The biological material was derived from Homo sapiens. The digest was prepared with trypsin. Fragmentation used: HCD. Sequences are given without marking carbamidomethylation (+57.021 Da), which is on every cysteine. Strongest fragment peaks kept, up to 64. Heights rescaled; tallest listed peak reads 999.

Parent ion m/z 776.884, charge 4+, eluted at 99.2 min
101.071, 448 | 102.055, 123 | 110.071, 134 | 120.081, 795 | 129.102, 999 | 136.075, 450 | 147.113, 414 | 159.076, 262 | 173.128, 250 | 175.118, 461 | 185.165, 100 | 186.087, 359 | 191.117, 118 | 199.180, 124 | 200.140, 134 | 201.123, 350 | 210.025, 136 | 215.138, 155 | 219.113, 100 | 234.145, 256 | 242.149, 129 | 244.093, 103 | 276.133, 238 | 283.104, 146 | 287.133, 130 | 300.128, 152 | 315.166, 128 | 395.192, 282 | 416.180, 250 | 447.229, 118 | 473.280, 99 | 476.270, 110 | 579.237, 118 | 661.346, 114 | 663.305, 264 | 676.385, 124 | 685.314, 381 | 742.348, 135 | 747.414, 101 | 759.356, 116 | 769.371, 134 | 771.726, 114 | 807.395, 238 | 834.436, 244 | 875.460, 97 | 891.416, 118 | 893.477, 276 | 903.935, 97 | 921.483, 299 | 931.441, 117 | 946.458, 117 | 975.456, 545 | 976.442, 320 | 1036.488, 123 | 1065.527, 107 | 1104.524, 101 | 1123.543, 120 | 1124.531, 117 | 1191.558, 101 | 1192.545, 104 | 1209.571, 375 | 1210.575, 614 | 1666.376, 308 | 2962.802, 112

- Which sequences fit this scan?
  TGQEYKPGNPPAEIGQNISSN(+0.98)SSASILESK 0.98

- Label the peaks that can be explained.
  Imm-Q (101.071) | Imm-E (102.055) | y1-H2O (129.102) | Imm-Y (136.075) | y1 (147.113) | b2 (159.076) | y2 (234.145) | b3 (287.133) | internal-GQN (300.128) | internal-NIS (315.166) | internal-PPAE (395.192) | b4 (416.180) | y4 (476.270) | b5 (579.237) | y6 (676.385) | b13^2 (685.314) | y7 (747.414) | b17^2 (891.416) | y9 (921.483) | b9 (975.456) | y21^2 (1065.527) | y11 (1123.543) | y12 (1210.575)

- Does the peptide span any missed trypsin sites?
  No site was missed.

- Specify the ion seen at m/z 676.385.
  Ion: y6. m/z: 676.385. Corresponds to the last 6 residues (SILESK), charge 1+.